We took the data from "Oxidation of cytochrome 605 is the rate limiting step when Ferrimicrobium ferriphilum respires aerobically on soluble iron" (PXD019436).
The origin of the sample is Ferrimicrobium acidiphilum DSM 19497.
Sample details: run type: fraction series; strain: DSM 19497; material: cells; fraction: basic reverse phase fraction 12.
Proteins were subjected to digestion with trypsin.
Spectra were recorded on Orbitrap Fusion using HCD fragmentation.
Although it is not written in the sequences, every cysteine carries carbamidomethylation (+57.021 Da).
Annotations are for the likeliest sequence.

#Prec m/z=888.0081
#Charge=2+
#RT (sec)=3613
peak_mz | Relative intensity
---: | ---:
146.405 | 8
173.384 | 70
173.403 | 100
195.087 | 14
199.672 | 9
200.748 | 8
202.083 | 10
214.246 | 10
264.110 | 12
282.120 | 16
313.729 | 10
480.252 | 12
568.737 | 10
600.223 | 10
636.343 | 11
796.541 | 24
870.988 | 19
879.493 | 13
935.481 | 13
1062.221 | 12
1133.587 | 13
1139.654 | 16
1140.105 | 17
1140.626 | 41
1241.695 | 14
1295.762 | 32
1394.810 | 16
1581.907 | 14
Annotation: 195.087 b2, 264.110 b3-18, 282.120 b3, 480.252 b5, 636.343 b7, 796.541 y8, 879.493 p-17^2, 1139.654 y11, 1295.762 y13, 1394.810 y14
Best match: GHSVVGVDIDPILLAAAK - fairly high
PTMs: none; Chemical formula: C80H135N21O24; Calculated monoisotopic mass: 1773.9989 Da; Explained intensity: 30%; Bonds covered: 6 of 17; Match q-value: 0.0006; Protein match: Trans-aconitate 2-methyltransferase (tam, A0A0D8FTQ6); Taxon: Ferrimicrobium acidiphilum; Observed mass: 1774.002 Da; Order not fixed by the main ion series: G1-H2, G6-V7, D8-D10, P11-K18